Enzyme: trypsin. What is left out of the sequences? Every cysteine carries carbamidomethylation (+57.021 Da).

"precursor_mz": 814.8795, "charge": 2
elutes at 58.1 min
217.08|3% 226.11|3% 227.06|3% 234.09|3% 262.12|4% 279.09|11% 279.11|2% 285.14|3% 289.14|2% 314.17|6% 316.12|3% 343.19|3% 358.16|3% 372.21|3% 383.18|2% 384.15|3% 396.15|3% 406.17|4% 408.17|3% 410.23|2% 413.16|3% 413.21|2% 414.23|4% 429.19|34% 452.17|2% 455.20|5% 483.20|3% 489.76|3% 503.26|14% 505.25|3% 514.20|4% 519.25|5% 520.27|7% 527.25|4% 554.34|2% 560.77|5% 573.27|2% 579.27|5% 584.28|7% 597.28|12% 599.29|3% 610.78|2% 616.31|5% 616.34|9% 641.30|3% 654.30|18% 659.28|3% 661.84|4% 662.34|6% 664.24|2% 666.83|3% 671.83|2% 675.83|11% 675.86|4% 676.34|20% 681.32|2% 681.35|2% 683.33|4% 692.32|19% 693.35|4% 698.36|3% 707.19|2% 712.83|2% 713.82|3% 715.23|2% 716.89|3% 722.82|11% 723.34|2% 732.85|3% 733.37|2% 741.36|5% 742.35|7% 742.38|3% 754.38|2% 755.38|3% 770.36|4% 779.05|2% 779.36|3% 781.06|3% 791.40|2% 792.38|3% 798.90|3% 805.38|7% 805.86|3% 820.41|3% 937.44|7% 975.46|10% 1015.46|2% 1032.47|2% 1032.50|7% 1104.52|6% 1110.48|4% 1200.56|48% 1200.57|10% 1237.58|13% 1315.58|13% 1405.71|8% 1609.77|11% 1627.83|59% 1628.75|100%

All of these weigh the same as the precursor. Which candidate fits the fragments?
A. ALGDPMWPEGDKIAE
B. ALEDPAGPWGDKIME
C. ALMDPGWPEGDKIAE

Pick B, ALEDPAGPWGDKIME. Matched b and y ions by option: 3 for A, 16 for B and 3 for C.

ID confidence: 0.99
Fragment assignments:
279.09 → y2
314.17 → b3
358.16 → int(LED)
414.23 → int(GDKI)
429.19 → b4
503.26 → y4-NH3
520.27 → y4
579.27 → b6-H2O
584.28 → int(PWGDK)
597.28 → b6
610.78 → b12-NH3(2+)
654.30 → b7
666.83 → b13-H2O(2+)
675.83 → b13(2+)
692.32 → y6
713.82 → y13-H2O(2+)
722.82 → y13(2+)
732.85 → b14-NH3(2+)
741.36 → b14(2+)
770.36 → y14-H2O(2+)
779.36 → y14(2+)
937.44 → b9
975.46 → y8
1015.46 → y9-NH3
1032.50 → y9
1200.57 → y11
1237.58 → b12
1315.58 → y12
1628.75 → precursor